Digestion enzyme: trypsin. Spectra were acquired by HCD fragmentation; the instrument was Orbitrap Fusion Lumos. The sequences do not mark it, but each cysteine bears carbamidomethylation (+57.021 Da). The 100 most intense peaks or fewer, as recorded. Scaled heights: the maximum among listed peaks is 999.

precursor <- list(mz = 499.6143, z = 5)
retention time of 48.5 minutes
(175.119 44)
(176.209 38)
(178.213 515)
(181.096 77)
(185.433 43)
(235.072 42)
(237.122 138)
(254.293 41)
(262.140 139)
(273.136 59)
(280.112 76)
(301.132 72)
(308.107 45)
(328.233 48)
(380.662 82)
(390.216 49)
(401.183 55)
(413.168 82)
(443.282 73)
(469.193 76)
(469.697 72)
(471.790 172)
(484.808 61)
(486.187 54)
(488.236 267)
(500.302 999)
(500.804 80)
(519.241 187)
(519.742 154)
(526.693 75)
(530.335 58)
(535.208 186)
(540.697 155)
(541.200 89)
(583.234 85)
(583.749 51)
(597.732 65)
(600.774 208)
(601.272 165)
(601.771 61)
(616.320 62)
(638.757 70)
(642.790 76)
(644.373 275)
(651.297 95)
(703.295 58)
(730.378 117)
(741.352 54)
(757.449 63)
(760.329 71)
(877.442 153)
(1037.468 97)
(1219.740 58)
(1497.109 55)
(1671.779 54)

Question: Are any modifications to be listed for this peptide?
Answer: The answer is yes: a diglycine remnant of ubiquitin on K5.

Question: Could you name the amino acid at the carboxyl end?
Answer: K, that is, lysine.

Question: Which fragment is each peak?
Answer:
  262.140 y2 +DK
  488.236 y4 +PE
  616.320 y5 +K
  730.378 y6 +N
  877.442 y7 +F
  1037.468 y8 +C
  519.241 y8++
  600.774 y9++ +Y
  651.297 y10++ +T
  301.132 b2 +HY
  760.329 b5 +CGK[+114.0429]
  380.662 b5++
  540.697 b7++ +CC
  642.790 y10-NH3++
  638.757 b9-H2O++
  273.136 a2
  390.216 int. FNK
  519.742 y8++ iso1
  541.200 b7++ iso1
  601.272 y9++ iso1
  601.771 y9++ iso2

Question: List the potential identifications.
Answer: HYCGK[+114.0429]CCLTYCFNKPEDK 99%

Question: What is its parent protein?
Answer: Ubiquitin-ribosomal protein eS31 fusion protein (RPS27A, P62979), residues 139 to 156.

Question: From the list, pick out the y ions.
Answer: y2, y4, y5, y6, y7, y8, y9 and y10.

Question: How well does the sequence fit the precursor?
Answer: With a calculated m/z of 499.6140, the error comes to +0.7 ppm.

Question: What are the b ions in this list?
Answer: b2, b5 and b7.